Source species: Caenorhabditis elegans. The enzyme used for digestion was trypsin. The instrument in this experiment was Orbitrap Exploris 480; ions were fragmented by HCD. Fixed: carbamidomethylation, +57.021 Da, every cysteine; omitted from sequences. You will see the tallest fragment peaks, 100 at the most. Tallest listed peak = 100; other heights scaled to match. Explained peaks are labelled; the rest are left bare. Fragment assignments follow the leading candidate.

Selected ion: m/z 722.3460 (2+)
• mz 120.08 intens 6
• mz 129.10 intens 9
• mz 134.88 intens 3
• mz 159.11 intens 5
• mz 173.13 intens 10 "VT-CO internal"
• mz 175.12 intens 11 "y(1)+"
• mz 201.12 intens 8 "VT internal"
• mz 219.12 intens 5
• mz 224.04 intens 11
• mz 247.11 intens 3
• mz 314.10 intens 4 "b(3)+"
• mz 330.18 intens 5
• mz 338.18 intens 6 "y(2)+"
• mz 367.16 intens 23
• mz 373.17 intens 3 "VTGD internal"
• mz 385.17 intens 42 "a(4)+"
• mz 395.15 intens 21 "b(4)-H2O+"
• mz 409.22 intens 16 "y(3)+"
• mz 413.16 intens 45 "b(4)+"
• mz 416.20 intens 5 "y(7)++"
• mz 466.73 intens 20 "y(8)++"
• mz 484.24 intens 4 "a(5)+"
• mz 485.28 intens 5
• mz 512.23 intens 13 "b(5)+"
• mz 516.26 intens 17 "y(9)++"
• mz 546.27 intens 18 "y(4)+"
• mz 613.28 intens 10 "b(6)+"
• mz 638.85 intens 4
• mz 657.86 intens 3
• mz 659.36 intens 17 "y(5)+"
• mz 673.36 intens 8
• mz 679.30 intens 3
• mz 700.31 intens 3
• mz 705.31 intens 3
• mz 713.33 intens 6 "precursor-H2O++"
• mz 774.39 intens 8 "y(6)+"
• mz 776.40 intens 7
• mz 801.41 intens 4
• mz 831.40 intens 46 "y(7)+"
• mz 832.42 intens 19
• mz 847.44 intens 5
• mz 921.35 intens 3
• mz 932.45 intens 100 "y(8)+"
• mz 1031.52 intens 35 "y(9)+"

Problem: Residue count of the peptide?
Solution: Its length is 13 residues.

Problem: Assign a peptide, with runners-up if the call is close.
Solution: [-17.0265]-QDSVVTGDIHAYR
Est. probability: 0.99

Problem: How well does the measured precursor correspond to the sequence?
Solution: The expected m/z is 722.3468, making the error -1.1 ppm.